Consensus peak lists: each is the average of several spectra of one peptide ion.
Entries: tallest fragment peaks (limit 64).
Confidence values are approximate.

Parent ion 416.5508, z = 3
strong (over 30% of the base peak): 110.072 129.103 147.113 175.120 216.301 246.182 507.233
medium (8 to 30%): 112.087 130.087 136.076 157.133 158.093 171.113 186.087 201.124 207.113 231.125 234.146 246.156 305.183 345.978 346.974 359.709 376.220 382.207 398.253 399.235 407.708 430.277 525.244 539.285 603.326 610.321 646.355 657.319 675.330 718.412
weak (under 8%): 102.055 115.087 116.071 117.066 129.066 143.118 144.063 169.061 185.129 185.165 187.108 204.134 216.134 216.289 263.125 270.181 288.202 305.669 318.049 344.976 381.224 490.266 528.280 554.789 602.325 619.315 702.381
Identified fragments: 147.113 [y1 +K], 234.146 [y2 +S], 305.183 [y3 +A], 376.220 [y4 +A], 539.285 [y5 +Y], 610.321 [y6 +A], 525.244 [b5], 263.125 [b5++], 129.103 [y1-H2O], 130.087 [y1-NH3], 216.134 [y2-H2O], 507.233 [b5-H2O], 117.066 [a2], 110.072 [Imm-H], 136.076 [Imm-Y]
Ranked matches:
1. GSDKHIAYAASK, probability 99%
Elemental formula: C54H86N16O18
Explained intensity: 38%
Protein: Dihydromonapterin reductase (folM, P0AFS3)

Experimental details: The sample under study is from Escherichia coli. Fragmentation: HCD.